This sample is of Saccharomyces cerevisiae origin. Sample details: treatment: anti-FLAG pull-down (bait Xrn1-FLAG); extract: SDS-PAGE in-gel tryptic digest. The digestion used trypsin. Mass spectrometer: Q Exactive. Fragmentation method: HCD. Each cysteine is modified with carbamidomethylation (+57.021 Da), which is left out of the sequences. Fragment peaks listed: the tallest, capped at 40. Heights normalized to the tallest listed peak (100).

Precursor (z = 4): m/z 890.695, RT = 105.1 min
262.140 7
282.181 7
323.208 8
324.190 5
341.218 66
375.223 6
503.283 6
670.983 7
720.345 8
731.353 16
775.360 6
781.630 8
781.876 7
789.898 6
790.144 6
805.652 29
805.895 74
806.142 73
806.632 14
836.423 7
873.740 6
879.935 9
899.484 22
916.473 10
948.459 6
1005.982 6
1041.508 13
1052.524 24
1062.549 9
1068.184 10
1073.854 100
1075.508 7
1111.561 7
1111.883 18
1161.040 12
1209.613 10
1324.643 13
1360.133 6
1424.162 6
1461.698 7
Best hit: NLIPPAFRPLM[Oxidation]YDEQSPIHDFYPAEVQLDK
Est. probability: 0.90
Modifications: oxidation on M11
Elemental formula: C164H243N39O48S
Calculated mass: 3558.7493 Da
Explained intensity: 46%
Bond coverage: 12 of 29
Protein: 5'-3' exoribonuclease 1 (XRN1, P22147)
Taxon: Saccharomyces cerevisiae
Measured neutral mass: 3558.751 Da
Fragment matches: y2 262.140, b3-H2O 323.208, b3-NH3 324.190, b3 341.218, y3 375.223, y4 503.283, y12++ 731.353, y14++ 836.423, y15++ 879.935, y8 899.484, y26+++ 1041.508, y9 1062.549, y27+++ 1073.854, y10 1209.613, y11 1324.643, y12 1461.698